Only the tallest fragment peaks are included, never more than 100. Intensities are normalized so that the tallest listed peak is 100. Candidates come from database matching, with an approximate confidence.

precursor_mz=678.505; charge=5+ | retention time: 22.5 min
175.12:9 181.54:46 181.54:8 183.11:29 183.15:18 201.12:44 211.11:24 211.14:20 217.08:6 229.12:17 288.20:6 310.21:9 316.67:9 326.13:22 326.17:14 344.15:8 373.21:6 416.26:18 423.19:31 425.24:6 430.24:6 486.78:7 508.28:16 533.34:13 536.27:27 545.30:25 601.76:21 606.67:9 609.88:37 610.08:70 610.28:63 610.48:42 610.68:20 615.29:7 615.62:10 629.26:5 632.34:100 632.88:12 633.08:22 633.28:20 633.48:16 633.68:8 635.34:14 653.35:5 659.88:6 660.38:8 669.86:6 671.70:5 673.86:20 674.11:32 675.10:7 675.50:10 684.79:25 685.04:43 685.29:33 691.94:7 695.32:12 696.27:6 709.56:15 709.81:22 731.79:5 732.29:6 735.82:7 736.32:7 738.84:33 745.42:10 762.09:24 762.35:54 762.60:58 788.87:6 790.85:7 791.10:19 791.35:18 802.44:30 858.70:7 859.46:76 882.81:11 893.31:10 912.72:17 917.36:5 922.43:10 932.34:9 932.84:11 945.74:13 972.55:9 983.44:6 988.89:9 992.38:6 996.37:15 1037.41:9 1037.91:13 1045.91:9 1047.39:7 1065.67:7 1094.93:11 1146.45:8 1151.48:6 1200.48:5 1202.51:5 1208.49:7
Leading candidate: EVDPLVYNM[Oxidation]SHEDPGNVSYSEIGGLSEQIR and a calcium ion in place of two protons (+37.947 Da), position not fixed by the fragments - 0.85
Protein's organism: Homo sapiens | Neutral mass: 3387.489 Da
Matched peaks: y1 (175.12), a2 (201.12), b2-H2O (211.11), b2 (229.12), y2 (288.20), PLV internal (310.21), y5++ (316.67), b3-H2O (326.13), DPL internal (326.17), b3 (344.15), y6++ (373.21), y3 (416.26), b4-H2O (423.19), VDPL internal (425.24), y8++ (430.24), y9++ (486.78), b5-H2O (536.27), y4 (545.30), y27^5 (609.88), y27^5 13C (610.08), y27^5 13C2 (610.28), y27^5 13C3 (610.48), y5 (632.34), y28^5 (632.88), y28^5 13C (633.08), y28^5 13C2 (633.28), y28^5 13C3 (633.48), b6-H2O (635.34), b6 (653.35), precursor-NH3^5 (675.10), y12++ (695.32), y13++ (738.84), y6 (745.42), y7 (802.44), y8 (859.46), y24+++ (912.72), y17++ (922.43), y25+++ (945.74), y9 (972.55), y26+++ (983.44)

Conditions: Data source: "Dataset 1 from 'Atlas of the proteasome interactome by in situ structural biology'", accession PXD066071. The sample was sourced from Homo sapiens. Protease used: trypsin. Instrument | Orbitrap Eclipse.